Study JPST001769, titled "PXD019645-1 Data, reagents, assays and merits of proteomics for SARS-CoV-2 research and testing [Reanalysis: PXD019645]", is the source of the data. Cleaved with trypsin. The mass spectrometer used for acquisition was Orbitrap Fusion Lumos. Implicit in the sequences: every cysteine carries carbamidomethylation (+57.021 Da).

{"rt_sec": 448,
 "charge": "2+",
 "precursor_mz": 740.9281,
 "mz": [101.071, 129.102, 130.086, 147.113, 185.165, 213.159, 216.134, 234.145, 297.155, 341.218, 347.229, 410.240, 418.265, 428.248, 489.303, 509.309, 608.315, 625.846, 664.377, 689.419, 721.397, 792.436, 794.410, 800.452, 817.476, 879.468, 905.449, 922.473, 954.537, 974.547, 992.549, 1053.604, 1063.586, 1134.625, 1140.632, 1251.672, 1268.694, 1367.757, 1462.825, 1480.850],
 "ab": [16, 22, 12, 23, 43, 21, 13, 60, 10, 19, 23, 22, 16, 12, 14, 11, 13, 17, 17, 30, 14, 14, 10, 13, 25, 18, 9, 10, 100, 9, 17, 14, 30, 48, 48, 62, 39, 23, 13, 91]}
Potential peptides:
1. LVQSVHQSLAALSK (99%)
Precursor mass error: +0.5 ppm
Backbone bonds with an ion: 13 of 13
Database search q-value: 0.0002
Neutral mass: 1479.842 Da
Residues whose order the peaks leave open: none
Marked peaks: immonium Q = 101.071; y1-H2O = 129.102; y1-NH3 = 130.086; y1 = 147.113; a2 = 185.165; b2 = 213.159; y2-H2O = 216.134; y2 = 234.145; b3 = 341.218; y3 = 347.229; b4-H2O = 410.240; y4 = 418.265; b4 = 428.248; y5 = 489.303; b5-H2O = 509.309; y12-H2O^2 = 625.846; b6 = 664.377; y7 = 689.419; b7 = 792.436; y8-NH3 = 800.452; y8 = 817.476; b8 = 879.468; y9 = 954.537; b9-H2O = 974.547; b9 = 992.549; y10 = 1053.604; b10 = 1063.586; b11 = 1134.625; y11 = 1140.632; y12-NH3 = 1251.672; y12 = 1268.694; y13 = 1367.757; prec = 1480.850